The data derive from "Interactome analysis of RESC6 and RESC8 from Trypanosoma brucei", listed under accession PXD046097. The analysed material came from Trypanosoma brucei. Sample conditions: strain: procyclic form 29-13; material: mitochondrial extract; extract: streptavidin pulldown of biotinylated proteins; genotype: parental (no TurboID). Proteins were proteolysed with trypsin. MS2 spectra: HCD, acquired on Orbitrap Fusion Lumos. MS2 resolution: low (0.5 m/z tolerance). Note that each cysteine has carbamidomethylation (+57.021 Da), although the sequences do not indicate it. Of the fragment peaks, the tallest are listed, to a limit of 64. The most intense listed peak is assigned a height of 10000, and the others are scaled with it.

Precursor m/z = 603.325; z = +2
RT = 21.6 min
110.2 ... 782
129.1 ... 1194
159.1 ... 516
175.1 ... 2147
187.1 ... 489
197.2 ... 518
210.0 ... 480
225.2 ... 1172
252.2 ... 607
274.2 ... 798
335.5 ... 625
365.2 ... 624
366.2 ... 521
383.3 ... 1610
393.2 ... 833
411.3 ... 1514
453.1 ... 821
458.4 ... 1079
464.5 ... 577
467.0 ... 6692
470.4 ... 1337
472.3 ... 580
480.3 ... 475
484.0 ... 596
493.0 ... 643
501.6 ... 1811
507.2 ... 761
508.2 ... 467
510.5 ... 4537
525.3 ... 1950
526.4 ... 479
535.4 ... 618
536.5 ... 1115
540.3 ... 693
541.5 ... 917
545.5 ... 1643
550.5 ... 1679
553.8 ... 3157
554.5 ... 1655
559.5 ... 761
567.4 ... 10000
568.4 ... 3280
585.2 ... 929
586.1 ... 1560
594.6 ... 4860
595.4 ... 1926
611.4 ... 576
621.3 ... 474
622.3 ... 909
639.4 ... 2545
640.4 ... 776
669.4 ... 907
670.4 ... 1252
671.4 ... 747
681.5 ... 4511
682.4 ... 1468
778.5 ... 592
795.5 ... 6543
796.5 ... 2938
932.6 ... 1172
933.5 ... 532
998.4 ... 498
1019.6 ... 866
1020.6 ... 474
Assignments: 175.1 -> y1 +R; 470.4 -> y4 +PVV; 567.4 -> y5 +P; 681.5 -> y6 +N; 795.5 -> y7 +N; 932.6 -> y8 +H; 1019.6 -> y9 +S; 510.5 -> y9 2+; 553.8 -> y10 2+ +S; 187.1 -> b2 +VS; 411.3 -> b4 +SH; 525.3 -> b5 +N; 639.4 -> b6 +N; 550.5 -> y5-NH3; 778.5 -> y7-NH3; 393.2 -> b4-H2O; 507.2 -> b5-H2O; 621.3 -> b6-H2O; 622.3 -> b6-NH3; 159.1 -> a2; 383.3 -> a4; 611.4 -> a6; 467.0 -> y8 2+ or b9 2+; 594.6 -> precursor-H2O 2+; 110.2 -> imm H; 526.4 -> b5 M+1; 568.4 -> y5 M+1; 640.4 -> b6 M+1; 682.4 -> y6 M+1; 796.5 -> y7 M+1; 933.5 -> y8 M+1; 1020.6 -> y9 M+1
Interpretation: VSSHNNPPVVR, probability 99%
Modifications: none
Formula: C51H84N18O16
Calculated monoisotopic mass: 1204.6313 Da
Intensity explained: 71%
Measured neutral mass: 1204.635 Da